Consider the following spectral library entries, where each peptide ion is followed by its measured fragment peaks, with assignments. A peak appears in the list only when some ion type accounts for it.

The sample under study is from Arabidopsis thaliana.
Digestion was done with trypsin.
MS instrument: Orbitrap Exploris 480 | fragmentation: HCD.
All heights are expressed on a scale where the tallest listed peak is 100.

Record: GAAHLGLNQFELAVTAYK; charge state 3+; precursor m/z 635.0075
120.081,100 F immonium
129.067,7 b(2)
129.103,8 y(1)-H2O
130.087,6 y(1)-NH3
136.076,12 Y immonium
147.113,14 y(1)
171.114,6 int LG
243.110,4 int NQ
249.125,6 int FE-CO
254.151,11 int AVT-H2O
272.162,6 int AVT
277.121,8 int FE
310.178,21 y(2)
337.162,10 b(4)
343.197,5 int AVTA
367.703,16 b(8)^2+
381.215,16 y(3)
422.254,7 a(5)
422.727,7 b(9)-H2O^2+
431.731,15 b(9)^2+
450.249,16 b(5)
482.262,42 y(4)
507.269,9 b(6)
581.330,31 y(5)
592.356,8 a(7)
620.353,32 b(7)
652.369,44 y(6)
717.376,5 b(8)-NH3
734.397,42 b(8)
765.453,51 y(7)
845.433,5 b(9)-NH3
862.456,46 b(9)
876.491,12 y(8)-H2O
894.496,40 y(8)
1009.530,5 b(10)
1041.564,15 y(9)
1121.544,7 b(11)-NH3
1138.568,17 b(11)
Confidence: very strong, 99%